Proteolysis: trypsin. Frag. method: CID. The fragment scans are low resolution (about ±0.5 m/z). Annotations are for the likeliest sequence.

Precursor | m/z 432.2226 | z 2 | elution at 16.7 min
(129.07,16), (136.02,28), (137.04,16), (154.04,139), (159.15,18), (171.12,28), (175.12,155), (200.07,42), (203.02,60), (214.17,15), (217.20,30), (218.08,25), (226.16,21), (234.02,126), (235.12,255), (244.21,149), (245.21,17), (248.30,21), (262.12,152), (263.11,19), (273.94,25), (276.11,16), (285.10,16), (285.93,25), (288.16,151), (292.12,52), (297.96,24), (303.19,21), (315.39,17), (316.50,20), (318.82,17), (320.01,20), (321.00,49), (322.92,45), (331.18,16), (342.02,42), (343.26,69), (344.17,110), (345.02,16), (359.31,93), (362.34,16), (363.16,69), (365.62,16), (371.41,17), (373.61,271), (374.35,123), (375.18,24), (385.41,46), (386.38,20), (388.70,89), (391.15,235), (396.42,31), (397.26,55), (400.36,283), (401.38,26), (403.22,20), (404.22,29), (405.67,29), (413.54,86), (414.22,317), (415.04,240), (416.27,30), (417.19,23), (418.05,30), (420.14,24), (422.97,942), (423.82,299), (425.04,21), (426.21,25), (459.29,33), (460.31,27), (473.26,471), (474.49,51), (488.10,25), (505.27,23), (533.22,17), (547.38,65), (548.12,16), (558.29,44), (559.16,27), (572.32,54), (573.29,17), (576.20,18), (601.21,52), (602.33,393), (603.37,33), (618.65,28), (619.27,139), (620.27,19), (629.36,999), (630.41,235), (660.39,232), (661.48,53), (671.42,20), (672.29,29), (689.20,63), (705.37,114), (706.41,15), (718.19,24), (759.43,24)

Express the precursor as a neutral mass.
Using (m/z − 1.00728) × 2, the mass is 862.431 Da.

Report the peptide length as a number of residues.
It has 8 residues.

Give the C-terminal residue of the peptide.
Arginine, i.e. R.

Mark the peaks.
y(1) +R = 175.12 | y(2) +I = 288.16 | y(3) +A = 359.31 | y(4) +N = 473.26 | y(5) +V = 572.32 | y(6) +G = 629.36 | y(7)²⁺ +M[Oxidation] = 388.70 | b(2) +SM[Oxidation] = 235.12 | b(3) +G = 292.12 | b(4) +V = 391.15 | b(5) +N = 505.27 | b(6)-H2O = 558.29 | b(7)-NH3 = 672.29 | p-H2O²⁺ = 422.97 | y(5) M+1 = 573.29 | y(6) M+1 = 630.41

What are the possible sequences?
#1 SM[Oxidation]GVNAIR (firm, 99%)